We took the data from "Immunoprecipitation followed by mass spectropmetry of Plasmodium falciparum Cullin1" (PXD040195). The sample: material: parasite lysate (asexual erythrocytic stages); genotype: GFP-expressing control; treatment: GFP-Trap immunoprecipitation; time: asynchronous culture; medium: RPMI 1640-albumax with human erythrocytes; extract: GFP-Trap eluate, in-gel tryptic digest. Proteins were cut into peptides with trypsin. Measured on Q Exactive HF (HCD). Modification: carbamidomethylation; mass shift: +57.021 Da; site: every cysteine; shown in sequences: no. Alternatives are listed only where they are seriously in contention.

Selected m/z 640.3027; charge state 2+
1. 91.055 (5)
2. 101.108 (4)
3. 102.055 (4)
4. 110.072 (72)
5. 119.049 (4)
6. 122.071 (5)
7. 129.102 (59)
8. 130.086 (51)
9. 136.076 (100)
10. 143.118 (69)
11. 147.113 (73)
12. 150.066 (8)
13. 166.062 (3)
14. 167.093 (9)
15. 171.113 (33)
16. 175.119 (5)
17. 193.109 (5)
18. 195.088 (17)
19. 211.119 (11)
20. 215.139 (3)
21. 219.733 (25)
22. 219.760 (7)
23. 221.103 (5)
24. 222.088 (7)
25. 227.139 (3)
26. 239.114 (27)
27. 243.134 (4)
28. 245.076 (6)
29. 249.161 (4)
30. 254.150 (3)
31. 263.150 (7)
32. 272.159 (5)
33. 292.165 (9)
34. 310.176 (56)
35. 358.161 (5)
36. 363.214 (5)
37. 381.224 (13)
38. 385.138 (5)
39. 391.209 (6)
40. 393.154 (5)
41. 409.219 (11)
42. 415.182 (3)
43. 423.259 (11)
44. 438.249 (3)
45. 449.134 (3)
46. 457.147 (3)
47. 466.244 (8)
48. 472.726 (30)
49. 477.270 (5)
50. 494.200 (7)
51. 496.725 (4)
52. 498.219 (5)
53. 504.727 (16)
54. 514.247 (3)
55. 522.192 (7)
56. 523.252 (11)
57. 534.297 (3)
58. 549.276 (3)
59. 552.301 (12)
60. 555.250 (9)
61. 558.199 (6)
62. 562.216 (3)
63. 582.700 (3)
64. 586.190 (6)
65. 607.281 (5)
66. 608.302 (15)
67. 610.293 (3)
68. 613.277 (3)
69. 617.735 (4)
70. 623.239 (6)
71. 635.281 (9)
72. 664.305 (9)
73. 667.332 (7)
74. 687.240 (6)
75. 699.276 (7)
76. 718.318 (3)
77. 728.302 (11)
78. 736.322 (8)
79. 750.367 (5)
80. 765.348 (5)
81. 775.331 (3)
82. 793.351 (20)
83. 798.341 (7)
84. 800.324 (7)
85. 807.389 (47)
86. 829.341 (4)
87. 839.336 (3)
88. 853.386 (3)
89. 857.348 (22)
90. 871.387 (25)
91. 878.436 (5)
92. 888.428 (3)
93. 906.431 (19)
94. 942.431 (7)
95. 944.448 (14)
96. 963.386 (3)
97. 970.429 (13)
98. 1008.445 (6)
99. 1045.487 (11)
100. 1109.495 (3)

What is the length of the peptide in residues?
Residue count: 11.

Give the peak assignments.
immonium K 101.108; immonium E 102.055; immonium H 110.072; y1-H2O+ 129.102; y1-NH3+ 130.086; immonium Y 136.076; a2+ 143.118; y1+ 147.113; internal HG-CO 167.093; b2+ 171.113; internal HG 195.088; internal TH-CO 211.119; internal IT 215.139; internal TH-H2O 221.103; internal TH 239.114; internal EL 243.134; internal DE 245.076; b3-H2O+ 254.150; b3+ 272.159; y2-H2O+ 292.165; y2+ 310.176; internal DEL 358.161; a4+ 381.224; b4-H2O+ 391.209; b4+ 409.219; y3+ 423.259; a5+ 438.249; internal GM(ox)DE 449.134; internal HGM(ox)D 457.147; b5+ 466.244; y8-CH4SO++ 472.726; y8++ 504.727; y9-CH4SO++ 523.252; y4-H2O+ 534.297; b6-CH4SO+ 549.276; y4+ 552.301; y9++ 555.250; prec-CH4SO++ 608.302; b6+ 613.277; b7-CH4SO+ 664.305; y5+ 667.332; b7+ 728.302; y6-CH4SO+ 750.367; b8-CH4SO+ 793.351; y7-CH4SO+ 807.389; b8-H2O+ 839.336; b8+ 857.348; y7+ 871.387; b9-CH4SO+ 906.431; a9+ 942.431; y8-CH4SO+ 944.448; b9+ 970.429; y8+ 1008.445; y9-CH4SO+ 1045.487; y9+ 1109.495

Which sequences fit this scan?
GITHGM(ox)DELYK
Estimated probability: 99%

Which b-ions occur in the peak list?
b2, b3, b4, b5, b6, b7, b8 and b9.